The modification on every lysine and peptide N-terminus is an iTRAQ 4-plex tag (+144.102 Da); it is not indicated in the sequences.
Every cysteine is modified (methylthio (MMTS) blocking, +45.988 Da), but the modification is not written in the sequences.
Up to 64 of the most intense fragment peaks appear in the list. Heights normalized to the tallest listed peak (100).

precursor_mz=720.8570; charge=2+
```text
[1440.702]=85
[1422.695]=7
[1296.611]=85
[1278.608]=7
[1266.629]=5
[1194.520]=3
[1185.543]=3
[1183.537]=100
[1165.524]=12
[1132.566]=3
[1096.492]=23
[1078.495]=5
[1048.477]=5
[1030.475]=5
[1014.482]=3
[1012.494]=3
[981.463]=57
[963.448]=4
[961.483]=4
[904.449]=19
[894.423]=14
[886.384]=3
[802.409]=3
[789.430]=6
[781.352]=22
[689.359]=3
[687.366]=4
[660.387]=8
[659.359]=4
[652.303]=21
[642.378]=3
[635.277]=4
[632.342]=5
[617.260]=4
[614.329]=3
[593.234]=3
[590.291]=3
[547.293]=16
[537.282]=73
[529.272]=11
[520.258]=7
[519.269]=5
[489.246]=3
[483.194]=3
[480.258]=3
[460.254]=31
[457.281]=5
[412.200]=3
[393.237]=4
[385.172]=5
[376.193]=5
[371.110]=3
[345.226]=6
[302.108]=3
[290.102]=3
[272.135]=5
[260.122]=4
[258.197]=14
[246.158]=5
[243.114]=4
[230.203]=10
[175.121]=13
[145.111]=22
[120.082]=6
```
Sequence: ISDSLEDGSFAR (secure)
Molecular formula: C58[13C]3H97N16[15N]O23 | Monoisotopic mass: 1439.7014 Da | Bond coverage: 11 of 11 | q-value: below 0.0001 | Source protein: 2,3-bisphosphoglycerate-independent phosphoglycerate mutase (gpmI-1, B7JBS1) | Organism: Acidithiobacillus ferrooxidans | Observed mass: 1439.699 Da | Order not fixed by the main ion series: none
Interpreted peaks: 175.121: y1, 246.158: y2, 480.258: y4, 537.282: y5, 652.303: y6, 781.352: y7, 894.423: y8, 981.463: y9, 1096.492: y10, 1183.537: y11, 258.197: b1, 345.226: b2, 460.254: b3, 547.293: b4, 904.449: b7, 1048.477: b9, 376.193: y3-NH3, 519.269: y5-H2O, 520.258: y5-NH3, 635.277: y6-NH3, 963.448: y9-H2O, 1078.495: y10-H2O, 1165.524: y11-H2O, 529.272: b4-H2O, 1030.475: b9-H2O, 230.203: a1, 290.102: internal-SDS, 120.082: imm F, 145.111: tag ion

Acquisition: Source species: Acidithiobacillus ferrooxidans ATCC 53993. Experimental condition: strain: ATCC 53993; material: cells; itraq mix: control (114), adapted to 100 mM CdSO4 (115), 60 min shock in 75 mM CdSO4 (116). The peptides come from proteins digested with trypsin. Recorded on TripleTOF 5600.